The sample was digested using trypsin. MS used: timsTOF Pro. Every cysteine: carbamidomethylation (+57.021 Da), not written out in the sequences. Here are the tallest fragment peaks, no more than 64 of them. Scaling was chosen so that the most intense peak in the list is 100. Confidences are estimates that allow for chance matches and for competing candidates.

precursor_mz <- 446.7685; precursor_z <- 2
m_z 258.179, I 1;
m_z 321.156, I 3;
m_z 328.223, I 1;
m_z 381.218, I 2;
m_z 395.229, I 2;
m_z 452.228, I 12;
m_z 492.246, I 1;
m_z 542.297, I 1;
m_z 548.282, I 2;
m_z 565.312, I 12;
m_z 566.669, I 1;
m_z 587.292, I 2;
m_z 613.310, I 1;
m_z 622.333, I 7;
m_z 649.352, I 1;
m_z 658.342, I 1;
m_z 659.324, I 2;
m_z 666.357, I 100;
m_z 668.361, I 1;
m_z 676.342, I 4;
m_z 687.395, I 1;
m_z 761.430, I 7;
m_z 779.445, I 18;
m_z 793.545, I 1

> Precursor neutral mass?
With 1.00728 as the proton mass, (m/z − 1.00728) × 2 = 891.522 Da.

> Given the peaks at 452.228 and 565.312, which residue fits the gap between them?
Between the peaks lies a gap of 113.084, matching leucine or isoleucine (L/I), for which the residue mass is 113.084.

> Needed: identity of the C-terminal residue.
Arginine [R].

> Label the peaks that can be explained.
452.23 is y3 +NYR, 565.31 is y4 +L, 666.36 is y5 +T, 779.45 is y6 +L, 328.22 is b3 +LLT, 321.16 is y2-NH3, 548.28 is y4-NH3, 761.43 is y6-H2O, 381.22 is y6-H2O++, 492.25 is internal TLNY

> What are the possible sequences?
LLTLNYR (99%)

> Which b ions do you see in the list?
b3.